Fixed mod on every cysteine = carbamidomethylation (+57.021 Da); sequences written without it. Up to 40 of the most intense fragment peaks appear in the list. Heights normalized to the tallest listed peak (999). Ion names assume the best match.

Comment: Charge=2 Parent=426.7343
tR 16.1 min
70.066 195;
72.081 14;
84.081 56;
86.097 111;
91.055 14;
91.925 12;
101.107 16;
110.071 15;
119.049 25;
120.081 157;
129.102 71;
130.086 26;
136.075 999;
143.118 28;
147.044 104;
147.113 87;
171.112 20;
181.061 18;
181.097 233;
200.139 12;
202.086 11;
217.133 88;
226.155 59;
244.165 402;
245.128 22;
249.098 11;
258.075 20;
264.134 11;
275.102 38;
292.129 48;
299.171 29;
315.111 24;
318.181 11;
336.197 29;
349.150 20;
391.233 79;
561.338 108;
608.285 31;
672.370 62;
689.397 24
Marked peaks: 147.113 = y1 +K; 244.165 = y2 +P; 391.233 = y3 +F; 561.338 = y5 +GI; 689.397 = y6 +Q; 292.129 = b2 +YQ; 349.150 = b3 +G; 129.102 = y1-H2O; 130.086 = y1-NH3; 226.155 = y2-H2O; 672.370 = y6-NH3; 275.102 = b2-NH3; 264.134 = a2; 143.118 = internal GI-CO; 171.112 = internal GI; 217.133 = internal FP-CO; 245.128 = internal FP; 299.171 = internal QGI; 318.181 = internal GIF; 70.066 = imm(P); 84.081 = imm(K-NH3); 86.097 = imm(L/I); 101.107 = imm(K); 120.081 = imm(F); 136.075 = imm(Y)
Proposed sequence: YQGIFPK
Assignment confidence: almost certain
Modified residues: none
Elemental formula: C42H61N9O10
Monoisotopic mass: 851.4541 Da
Backbone bonds with an ion: 6 of 6
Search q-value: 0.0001
Neutral mass: 851.454 Da
Stretches of unproven order: none

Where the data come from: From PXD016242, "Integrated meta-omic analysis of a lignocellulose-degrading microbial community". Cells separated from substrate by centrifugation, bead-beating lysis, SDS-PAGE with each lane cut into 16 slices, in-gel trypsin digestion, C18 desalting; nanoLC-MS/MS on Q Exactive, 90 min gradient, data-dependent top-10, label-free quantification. Sample conditions: organism: SEM1b microbial consortium (Ruminiclostridium thermocellum, Coprothermobacter proteolyticus, Methanothermobacter thermautotrophicus and others); material: cells from culture; medium: spruce cellulose medium; time: 18 h. Proteins were cut into peptides with trypsin. Fragmentation by HCD; spectra measured on Q Exactive.